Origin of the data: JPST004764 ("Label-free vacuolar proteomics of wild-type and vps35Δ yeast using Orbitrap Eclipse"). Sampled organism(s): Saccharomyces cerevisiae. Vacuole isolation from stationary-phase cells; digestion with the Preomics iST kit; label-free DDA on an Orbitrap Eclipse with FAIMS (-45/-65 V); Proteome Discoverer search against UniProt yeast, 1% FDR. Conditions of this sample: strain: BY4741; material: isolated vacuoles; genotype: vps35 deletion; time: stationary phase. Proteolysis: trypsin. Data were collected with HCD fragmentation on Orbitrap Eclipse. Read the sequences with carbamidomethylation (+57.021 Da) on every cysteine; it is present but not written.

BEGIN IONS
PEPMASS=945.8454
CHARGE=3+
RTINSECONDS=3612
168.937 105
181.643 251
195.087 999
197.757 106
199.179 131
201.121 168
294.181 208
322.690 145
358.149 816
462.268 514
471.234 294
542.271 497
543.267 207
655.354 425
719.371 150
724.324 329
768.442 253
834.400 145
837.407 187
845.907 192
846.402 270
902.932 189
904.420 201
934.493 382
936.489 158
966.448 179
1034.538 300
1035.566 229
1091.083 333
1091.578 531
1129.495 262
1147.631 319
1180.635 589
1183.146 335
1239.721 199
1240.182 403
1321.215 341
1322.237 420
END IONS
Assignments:
mz,ion
294.181,y2
462.268,y4
1180.635,y10
1034.538,y18²⁺
1091.083,y19²⁺
1147.631,y20²⁺
1183.146,y21²⁺
1321.215,y23²⁺
195.087,b2
358.149,b3
471.234,b4
542.271,b5
655.354,b6
768.442,b7
936.489,b17-H2O²⁺
201.121,internal IS
719.371,internal PHIELE
1091.578,y19²⁺ iso1
Proposed peptide: GHYLAIISTIIETDKPHIELEPAFK
Confidence: high
PTMs: none; Theoretical neutral mass: 2834.5218 Da; Precursor error: -2.6 ppm; Intensity explained: 61%; Bond coverage: 9 of 24; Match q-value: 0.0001; Protein: Rab GDP-dissociation inhibitor (GDI1, P39958); Residues: 358-382; Neutral mass: 2834.514 Da; Residues whose order the peaks leave open: G1-H2, S8-K15, P16-E21, P22-A23, F24-K25